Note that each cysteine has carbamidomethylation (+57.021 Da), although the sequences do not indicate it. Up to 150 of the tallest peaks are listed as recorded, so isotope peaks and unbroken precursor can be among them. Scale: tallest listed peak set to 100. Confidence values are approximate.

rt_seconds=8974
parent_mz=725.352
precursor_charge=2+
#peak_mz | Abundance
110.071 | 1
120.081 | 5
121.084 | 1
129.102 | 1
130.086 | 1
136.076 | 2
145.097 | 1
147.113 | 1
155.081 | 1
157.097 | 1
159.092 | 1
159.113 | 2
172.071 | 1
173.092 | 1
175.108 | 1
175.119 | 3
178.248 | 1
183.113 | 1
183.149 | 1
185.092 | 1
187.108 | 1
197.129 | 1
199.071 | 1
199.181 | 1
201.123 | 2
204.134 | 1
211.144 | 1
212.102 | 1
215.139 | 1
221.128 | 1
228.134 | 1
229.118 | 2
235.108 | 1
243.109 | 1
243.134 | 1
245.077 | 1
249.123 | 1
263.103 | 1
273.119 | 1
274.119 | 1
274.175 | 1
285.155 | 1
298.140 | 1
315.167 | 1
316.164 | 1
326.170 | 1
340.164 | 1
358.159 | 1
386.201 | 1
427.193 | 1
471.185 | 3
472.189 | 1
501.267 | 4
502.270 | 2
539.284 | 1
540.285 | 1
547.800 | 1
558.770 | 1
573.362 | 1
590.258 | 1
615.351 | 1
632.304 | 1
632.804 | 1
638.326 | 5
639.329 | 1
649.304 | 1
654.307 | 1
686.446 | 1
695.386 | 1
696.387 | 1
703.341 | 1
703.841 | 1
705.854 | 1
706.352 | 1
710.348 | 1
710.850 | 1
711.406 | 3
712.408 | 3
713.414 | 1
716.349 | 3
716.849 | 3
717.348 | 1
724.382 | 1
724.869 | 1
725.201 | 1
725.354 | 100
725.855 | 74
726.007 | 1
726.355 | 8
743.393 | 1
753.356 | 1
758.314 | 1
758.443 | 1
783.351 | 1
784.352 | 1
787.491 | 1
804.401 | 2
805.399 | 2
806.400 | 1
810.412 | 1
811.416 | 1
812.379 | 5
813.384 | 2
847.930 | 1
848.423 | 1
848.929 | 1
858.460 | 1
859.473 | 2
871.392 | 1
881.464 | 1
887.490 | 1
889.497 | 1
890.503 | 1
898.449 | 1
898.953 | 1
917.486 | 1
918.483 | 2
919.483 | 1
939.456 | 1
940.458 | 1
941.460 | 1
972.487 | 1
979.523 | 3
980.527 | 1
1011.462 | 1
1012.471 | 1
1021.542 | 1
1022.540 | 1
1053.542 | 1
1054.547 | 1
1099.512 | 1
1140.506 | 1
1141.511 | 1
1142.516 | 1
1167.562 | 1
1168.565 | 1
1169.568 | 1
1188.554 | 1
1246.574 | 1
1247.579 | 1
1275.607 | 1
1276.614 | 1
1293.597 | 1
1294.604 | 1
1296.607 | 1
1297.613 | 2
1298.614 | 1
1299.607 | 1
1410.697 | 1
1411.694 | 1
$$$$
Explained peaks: none
Match: none found
Measured neutral mass: 1448.689 Da

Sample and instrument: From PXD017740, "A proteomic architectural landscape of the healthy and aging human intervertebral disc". Species of origin: Homo sapiens. Enzymatic digestion was performed using trypsin. Mass spectrometer Orbitrap Fusion Lumos, fragmentation HCD.